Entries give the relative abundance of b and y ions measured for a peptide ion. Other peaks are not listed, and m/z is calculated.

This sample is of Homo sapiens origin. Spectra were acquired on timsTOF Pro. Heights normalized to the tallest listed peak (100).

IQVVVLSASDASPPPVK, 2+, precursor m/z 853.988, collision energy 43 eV
1) 242.1499:34 "b2"
2) 341.2183:83 "b3"
3) 343.2340:20 "y3"
4) 440.2867:14 "y4"
5) 537.3395:100 "y5"
6) 539.3552:21 "b5"
7) 624.3715:21 "y6"
8) 652.4392:31 "b6"
9) 695.4086:14 "y7"
10) 739.4713:9 "b7"
11) 810.4356:54 "y8"
12) 810.5084:13 "b8"
13) 897.4677:26 "y9"
14) 897.5404:11 "b9"
15) 968.5048:37 "y10"
16) 1012.5673:12 "b10"
17) 1055.5367:57 "y11"
18) 1083.6045:9 "b11"
19) 1168.6208:34 "y12"
20) 1170.6365:18 "b12"
21) 1267.6892:19 "y13"
22) 1366.7577:9 "y14"
23) 1465.8260:18 "y15"

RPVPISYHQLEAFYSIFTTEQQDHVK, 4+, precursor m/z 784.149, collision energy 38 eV
1) 353.2296:70 "b3"
2) 383.2401:38 "y3"
3) 442.2170:46 "y7^2+"
4) 539.7933:91 "b9^2+"
5) 543.2647:61 "y9^2+"
6) 563.3664:40 "b5"
7) 596.3353:53 "b10^2+"
8) 616.7990:28 "y10^2+"
9) 626.3256:31 "y5"
10) 650.3984:36 "b6"
11) 660.8566:84 "b11^2+"
12) 696.3751:75 "b12^2+"
13) 716.8570:64 "y12^2+"
14) 754.3842:49 "y6"
15) 769.9094:53 "b13^2+"
16) 813.4617:26 "b7"
17) 883.4268:45 "y7"
18) 894.9570:52 "b15^2+"
19) 907.4414:32 "y15^2+"
20) 950.5207:33 "b8"
21) 951.4991:49 "b16^2+"
22) 984.4745:70 "y8"
23) 1028.5048:100 "y17^2+"
24) 1078.5792:24 "b9"
25) 1085.5222:33 "y9"
26) 1161.0635:25 "y19^2+"
27) 1232.5906:33 "y10"
28) 1242.5951:42 "y20^2+"

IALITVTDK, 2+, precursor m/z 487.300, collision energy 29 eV
1) 298.2125:70 "b3"
2) 563.3035:100 "y5"
3) 676.3876:66 "y6"
4) 789.4716:72 "y7"
5) 860.5088:68 "y8"